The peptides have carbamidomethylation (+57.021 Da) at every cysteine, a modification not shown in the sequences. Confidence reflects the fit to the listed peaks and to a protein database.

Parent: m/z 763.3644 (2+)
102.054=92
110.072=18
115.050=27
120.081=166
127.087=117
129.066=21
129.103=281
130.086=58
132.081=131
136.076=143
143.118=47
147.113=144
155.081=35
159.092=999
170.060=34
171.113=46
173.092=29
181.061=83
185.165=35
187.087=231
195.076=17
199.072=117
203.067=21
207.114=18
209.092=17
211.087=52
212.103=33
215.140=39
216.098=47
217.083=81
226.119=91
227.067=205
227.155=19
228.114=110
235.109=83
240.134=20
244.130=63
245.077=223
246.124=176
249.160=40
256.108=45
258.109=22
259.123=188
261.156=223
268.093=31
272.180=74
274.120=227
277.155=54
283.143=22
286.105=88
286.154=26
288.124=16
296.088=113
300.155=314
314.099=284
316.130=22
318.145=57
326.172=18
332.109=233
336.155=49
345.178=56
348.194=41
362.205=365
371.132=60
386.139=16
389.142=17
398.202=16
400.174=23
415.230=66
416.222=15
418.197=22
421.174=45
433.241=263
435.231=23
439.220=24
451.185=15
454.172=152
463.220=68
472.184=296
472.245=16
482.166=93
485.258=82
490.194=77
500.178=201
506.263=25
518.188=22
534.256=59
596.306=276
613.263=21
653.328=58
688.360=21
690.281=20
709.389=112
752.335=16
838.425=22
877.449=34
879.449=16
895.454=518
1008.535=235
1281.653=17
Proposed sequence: EDSWIGEIYATNK, almost certain
PTMs: none
Formula: C68H100N16O24
Matched intensity: 68%
Stretches of unproven order: E1-D2
Matched peaks: a1+ (102.054), y1-H2O+ (129.103), y1-NH3+ (130.086), imm Y (136.076), internal-IG-CO (143.118), y1+ (147.113), internal-AT-H2O (155.081), imm W (159.092), internal-IG (171.113), internal-AT (173.092), internal-DS (203.067), internal-YA-CO (207.114), internal-TN (216.098), a2+ (217.083), b2-H2O+ (227.067), internal-YA (235.109), y2-NH3+ (244.130), b2+ (245.077), internal-SW-CO (246.124), internal-IY-CO (249.160), internal-SW-H2O (256.108), y2+ (261.156), internal-SW (274.120), internal-IY (277.155), internal-IGE (300.155), b3-H2O+ (314.099), internal-YAT-H2O (318.145), b3+ (332.109), internal-YAT (336.155), y3-NH3+ (345.178), internal-IYA (348.194), y3+ (362.205), y4-H2O+ (415.230), y4+ (433.241), y8-H2O++ (439.220), internal-GEIY (463.220), a4+ (490.194), b4-H2O+ (500.178), b4+ (518.188), y5+ (596.306), b5-H2O+ (613.263), y6+ (709.389), y7+ (838.425), y8-H2O+ (877.449), y8+ (895.454), y9+ (1008.535), y11+ (1281.653)

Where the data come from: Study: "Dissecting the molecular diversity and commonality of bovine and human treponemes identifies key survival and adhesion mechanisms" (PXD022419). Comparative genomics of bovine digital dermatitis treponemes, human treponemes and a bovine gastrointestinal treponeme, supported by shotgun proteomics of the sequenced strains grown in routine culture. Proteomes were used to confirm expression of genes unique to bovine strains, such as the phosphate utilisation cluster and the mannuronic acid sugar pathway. The protease here was trypsin. The instrument was Q Exactive.